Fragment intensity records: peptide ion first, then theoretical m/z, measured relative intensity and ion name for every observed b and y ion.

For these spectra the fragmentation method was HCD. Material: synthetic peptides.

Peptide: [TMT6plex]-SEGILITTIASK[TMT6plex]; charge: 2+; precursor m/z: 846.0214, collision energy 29
317.202 (24) b1;
376.276 (38) y1;
446.245 (43) b2;
463.308 (55) y2;
503.266 (45) b3;
534.345 (65) y3;
616.350 (88) b4;
647.429 (25) y4;
729.434 (100) b5;
748.477 (36) y5;
842.518 (65) b6;
849.524 (80) y6;
943.566 (24) b7;
962.608 (44) y7;
1044.614 (18) b8;
1075.692 (44) y8;
1157.698 (11) b9;
1188.776 (6) y9;
1228.735 (17) b10;
1245.798 (18) y10;
1315.767 (7) b11;
1374.841 (8) y11

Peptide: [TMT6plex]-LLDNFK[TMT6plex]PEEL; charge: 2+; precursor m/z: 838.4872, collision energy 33
343.254 (35) b1;
456.338 (20) b2;
487.240 (15) y4;
571.365 (64) b3;
595.371 (100) b6^2+;
643.897 (4) b7^2+;
685.408 (10) b4;
708.419 (38) b8^2+;
772.940 (52) b9^2+;
832.477 (11) b5;
844.498 (16) y5;
991.566 (7) y6;
1105.609 (32) y7;
1189.734 (8) b6;
1220.636 (12) y8;
1333.720 (11) y9

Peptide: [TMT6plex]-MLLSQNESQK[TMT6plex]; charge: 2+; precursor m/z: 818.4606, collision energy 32
361.211 (89) b1;
376.276 (77) y1;
474.295 (100) b2;
504.334 (19) y2;
587.379 (66) b3;
591.366 (50) y3;
674.411 (30) b4;
720.409 (23) y4;
802.469 (21) b5;
834.452 (35) y5;
916.512 (19) b6;
962.510 (17) y6;
1045.555 (24) b7;
1049.542 (79) y7;
1132.587 (14) b8;
1162.627 (42) y8;
1260.646 (16) b9;
1275.711 (30) y9